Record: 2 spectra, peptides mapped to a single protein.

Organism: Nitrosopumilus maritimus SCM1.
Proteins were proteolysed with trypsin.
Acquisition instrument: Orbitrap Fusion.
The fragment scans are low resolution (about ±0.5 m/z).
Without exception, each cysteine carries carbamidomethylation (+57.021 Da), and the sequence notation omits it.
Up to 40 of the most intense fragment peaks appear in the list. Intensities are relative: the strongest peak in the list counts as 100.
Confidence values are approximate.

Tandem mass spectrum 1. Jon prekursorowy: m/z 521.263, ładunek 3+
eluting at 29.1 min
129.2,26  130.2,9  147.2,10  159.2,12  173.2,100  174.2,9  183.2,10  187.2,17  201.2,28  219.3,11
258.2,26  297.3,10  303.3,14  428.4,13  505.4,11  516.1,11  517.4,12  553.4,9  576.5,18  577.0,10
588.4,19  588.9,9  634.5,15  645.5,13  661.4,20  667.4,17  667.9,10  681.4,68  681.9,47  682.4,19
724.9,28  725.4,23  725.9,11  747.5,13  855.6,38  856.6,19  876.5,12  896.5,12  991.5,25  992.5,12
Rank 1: SLGEALDELESDRK, confident
Identified fragments:
129.2,26 [y1-H2O]  130.2,9 [n/a]  147.2,10 [y1]  159.2,12 [n/a]  173.2,100 [a2]  174.2,9 [n/a]  183.2,10 [b2-H2O]  187.2,17 [n/a]  201.2,28 [b2]  219.3,11 [n/a]
258.2,26 [b3]  297.3,10 [n/a]  303.3,14 [y2]  428.4,13 [n/a]  505.4,11 [y4]  516.1,11 [n/a]  517.4,12 [n/a]  553.4,9 [n/a]  576.5,18 [n/a]  577.0,10 [n/a]
588.4,19 [y10^2+]  588.9,9 [n/a]  634.5,15 [y5]  645.5,13 [n/a]  661.4,20 [n/a]  667.4,17 [n/a]  667.9,10 [n/a]  681.4,68 [y12^2+]  681.9,47 [n/a]  682.4,19 [n/a]
724.9,28 [n/a]  725.4,23 [n/a]  725.9,11 [n/a]  747.5,13 [y6]  855.6,38 [n/a]  856.6,19 [n/a]  876.5,12 [y7]  896.5,12 [n/a]  991.5,25 [y8]  992.5,12 [y8 iso1]

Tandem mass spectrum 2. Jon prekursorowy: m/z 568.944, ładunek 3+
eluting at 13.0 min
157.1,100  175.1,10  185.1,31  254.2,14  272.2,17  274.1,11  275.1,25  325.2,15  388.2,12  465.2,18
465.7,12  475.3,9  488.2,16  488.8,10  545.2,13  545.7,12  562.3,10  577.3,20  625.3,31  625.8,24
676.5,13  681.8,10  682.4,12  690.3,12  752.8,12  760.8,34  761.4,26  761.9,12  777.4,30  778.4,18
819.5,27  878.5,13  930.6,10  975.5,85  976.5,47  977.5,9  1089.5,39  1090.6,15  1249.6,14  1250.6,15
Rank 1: ALSAICNPTTNSYHR, confident
Identified fragments:
157.1,100 [y1-H2O or a2]  175.1,10 [y1]  185.1,31 [b2]  254.2,14 [b3-H2O]  272.2,17 [b3]  274.1,11 [n/a]  275.1,25 [n/a]  325.2,15 [b4-H2O]  388.2,12 [n/a]  465.2,18 [b9^2+]
465.7,12 [n/a]  475.3,9 [y3]  488.2,16 [y8^2+]  488.8,10 [n/a]  545.2,13 [y9^2+ or y4-NH3]  545.7,12 [n/a]  562.3,10 [y4]  577.3,20 [n/a]  625.3,31 [y10^2+]  625.8,24 [n/a]
676.5,13 [y5]  681.8,10 [y11^2+]  682.4,12 [n/a]  690.3,12 [n/a]  752.8,12 [n/a]  760.8,34 [y13^2+]  761.4,26 [n/a]  761.9,12 [n/a]  777.4,30 [y6]  778.4,18 [y6 iso1]
819.5,27 [n/a]  878.5,13 [y7]  930.6,10 [n/a]  975.5,85 [y8]  976.5,47 [y8 iso1]  977.5,9 [n/a]  1089.5,39 [y9]  1090.6,15 [y9 iso1]  1249.6,14 [y10]  1250.6,15 [n/a]

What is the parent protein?
Glutamine synthetase (Nmar_1790, A9A3Y6).

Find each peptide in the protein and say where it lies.
ALSAICNPTTNSYHR (325-339), SLGEALDELESDRK (437-450).

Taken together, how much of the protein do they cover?
29 of 490 residues covered (6%).